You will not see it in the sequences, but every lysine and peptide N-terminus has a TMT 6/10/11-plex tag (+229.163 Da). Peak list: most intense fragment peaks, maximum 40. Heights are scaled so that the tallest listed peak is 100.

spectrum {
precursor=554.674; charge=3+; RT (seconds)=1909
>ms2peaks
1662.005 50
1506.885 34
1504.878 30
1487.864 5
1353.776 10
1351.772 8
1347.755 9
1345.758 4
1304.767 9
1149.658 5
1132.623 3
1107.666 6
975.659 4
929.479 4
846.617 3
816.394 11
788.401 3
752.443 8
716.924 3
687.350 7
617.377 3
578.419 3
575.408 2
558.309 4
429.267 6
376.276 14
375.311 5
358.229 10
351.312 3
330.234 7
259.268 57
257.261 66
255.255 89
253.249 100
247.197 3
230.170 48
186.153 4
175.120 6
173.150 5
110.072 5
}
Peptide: QAEEEIKK
Conf.: 0.90
Mods: only the fixed ones; Matched intensity: 27%; Residues the ladder does not order: none
Peak annotations: y1 376.276, y3 846.617, y4 975.659, y6++ 617.377, b1 358.229, b2 429.267, b3 558.309, b4 687.350, b5 816.394, b6 929.479, a1 330.234, a5 788.401, parent 1662.005, cleaved tag 230.170

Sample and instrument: Organism of origin: Lathyrus oleraceus subsp. oleraceus. Conditions of this sample: material: seed protein isolate. The peptides result from digestion with trypsin. Tandem mass spectra were obtained on Q Exactive.